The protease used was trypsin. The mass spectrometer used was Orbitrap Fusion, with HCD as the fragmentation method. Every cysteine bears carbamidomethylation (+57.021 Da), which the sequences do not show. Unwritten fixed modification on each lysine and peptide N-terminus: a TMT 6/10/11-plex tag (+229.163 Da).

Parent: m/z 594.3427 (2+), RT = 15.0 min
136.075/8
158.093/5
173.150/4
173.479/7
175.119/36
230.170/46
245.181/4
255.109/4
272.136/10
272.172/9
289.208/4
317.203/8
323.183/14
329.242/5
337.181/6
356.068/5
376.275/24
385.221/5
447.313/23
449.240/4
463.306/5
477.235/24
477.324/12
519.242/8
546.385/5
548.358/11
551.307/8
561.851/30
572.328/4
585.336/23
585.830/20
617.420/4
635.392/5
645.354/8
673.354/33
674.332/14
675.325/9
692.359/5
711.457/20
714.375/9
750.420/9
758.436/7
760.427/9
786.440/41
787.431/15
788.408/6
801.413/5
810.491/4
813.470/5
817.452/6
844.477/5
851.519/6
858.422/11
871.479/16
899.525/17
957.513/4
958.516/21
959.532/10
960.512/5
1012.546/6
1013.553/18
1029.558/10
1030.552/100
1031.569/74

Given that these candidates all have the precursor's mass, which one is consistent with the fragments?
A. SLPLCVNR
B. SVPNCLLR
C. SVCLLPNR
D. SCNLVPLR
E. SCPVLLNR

E. For the b and y ions, the match counts are 5 for A, 4 for B, 5 for C, 6 for D and 8 for E.

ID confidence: very high, 99%
Peak annotations:
* 175.12 = y1
* 711.46 = y6
* 871.48 = y7
* 317.20 = b1
* 477.24 = b2
* 673.35 = b4
* 786.44 = b5
* 899.53 = b6
* 158.09 = y1-NH3
* 272.14 = y2-NH3
* 385.22 = y3-NH3
* 289.21 = a1
* 449.24 = a2
* 585.34 = parent-H2O++
* 585.83 = parent-NH3++
* 230.17 = cleaved tag